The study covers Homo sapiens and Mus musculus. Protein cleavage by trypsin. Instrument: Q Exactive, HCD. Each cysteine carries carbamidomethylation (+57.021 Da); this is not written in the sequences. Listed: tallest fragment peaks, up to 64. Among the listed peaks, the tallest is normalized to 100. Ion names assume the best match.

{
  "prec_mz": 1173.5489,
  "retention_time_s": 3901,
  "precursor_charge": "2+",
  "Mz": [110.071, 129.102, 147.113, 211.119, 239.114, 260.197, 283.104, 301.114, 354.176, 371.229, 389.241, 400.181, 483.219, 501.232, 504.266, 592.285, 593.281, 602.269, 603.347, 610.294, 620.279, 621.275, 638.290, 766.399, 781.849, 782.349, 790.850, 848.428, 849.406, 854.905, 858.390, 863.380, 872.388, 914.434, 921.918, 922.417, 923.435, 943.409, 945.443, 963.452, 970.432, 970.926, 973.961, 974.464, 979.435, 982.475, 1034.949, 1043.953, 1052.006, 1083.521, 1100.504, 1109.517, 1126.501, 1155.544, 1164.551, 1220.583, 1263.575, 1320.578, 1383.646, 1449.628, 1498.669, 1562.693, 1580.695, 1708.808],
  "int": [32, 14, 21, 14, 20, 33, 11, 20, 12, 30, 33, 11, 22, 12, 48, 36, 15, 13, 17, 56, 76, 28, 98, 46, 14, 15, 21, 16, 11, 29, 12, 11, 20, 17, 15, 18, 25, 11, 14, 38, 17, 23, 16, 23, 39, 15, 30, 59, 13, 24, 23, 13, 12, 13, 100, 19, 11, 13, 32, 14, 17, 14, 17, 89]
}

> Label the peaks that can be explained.
147.113: y1; 260.197: y2; 389.241: y3; 504.266: y4; 766.399: y6; 982.475: y8; 1083.521: y9; 1220.583: y10; 1383.646: y11; 1498.669: y12; 1708.808: y14; 854.905: y14^2; 923.435: y15^2; 973.961: y16^2; 1052.006: y18^2; 301.114: b3; 400.181: b4; 501.232: b5; 638.290: b6; 848.428: b8; 963.452: b9; 1263.575: b11; 1580.695: b14; 790.850: b14^2; 872.388: b15^2; 921.918: b16^2; 979.435: b17^2; 1043.953: b18^2; 1100.504: b19^2; 129.102: y1-H2O; 371.229: y3-H2O; 914.434: y15-H2O^2; 283.104: b3-H2O; 483.219: b5-H2O; 620.279: b6-H2O; 945.443: b9-H2O; 1562.693: b14-H2O; 781.849: b14-H2O^2; 863.380: b15-H2O^2; 970.432: b17-H2O^2; 970.926: b17-NH3^2; 1034.949: b18-H2O^2; 610.294: a6; 1164.551: prec-H2O^2; 211.119: internal TH-CO; 239.114: internal TH; 110.071: immonium H; 782.349: b14-H2O^2+i; 922.417: b16^2+i; 974.464: y16^2+i

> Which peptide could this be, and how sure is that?
ENGVTHPIDYHTTDYVDEIK [99%]